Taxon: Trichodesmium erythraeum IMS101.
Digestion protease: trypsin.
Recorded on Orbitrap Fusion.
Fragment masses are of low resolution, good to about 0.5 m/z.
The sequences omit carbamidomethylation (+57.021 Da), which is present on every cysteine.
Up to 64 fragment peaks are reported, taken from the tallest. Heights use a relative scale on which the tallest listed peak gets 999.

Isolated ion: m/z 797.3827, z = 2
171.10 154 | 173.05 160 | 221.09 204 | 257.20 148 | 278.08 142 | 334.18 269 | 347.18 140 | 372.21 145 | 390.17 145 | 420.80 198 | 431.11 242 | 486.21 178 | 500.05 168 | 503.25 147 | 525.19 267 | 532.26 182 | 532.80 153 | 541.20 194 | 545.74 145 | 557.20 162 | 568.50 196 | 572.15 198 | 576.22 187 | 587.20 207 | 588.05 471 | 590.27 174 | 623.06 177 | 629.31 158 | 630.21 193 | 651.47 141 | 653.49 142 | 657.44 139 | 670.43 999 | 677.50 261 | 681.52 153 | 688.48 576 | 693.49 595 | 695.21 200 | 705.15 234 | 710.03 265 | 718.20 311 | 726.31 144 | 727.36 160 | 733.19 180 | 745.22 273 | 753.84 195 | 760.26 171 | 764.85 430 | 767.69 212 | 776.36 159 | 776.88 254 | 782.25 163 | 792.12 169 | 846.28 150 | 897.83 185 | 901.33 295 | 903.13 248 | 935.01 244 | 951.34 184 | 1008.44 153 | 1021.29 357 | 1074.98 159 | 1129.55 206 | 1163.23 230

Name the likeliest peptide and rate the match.
YGIMEVSSHSLDQK [0.99]

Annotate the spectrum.
mz,ion
221.09,b2
257.20,y2-H2O
334.18,b3
372.21,y3-H2O
390.17,y3
503.25,y4
576.22,b5-H2O
590.27,y5
693.49,b6
727.36,y6
901.33,y8
1129.55,y10

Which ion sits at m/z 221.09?
m/z 221.09 = b2; the first 2 residues (YG), charge 1+.

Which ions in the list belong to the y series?
y3, y4, y5, y6, y8 and y10.

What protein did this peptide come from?
UDP-N-acetylmuramoyl-L-alanyl-D-glutamate--2,6-diaminopimelate ligase (murE, Q10X66), residues 189 to 202.

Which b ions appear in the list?
b2, b3 and b6.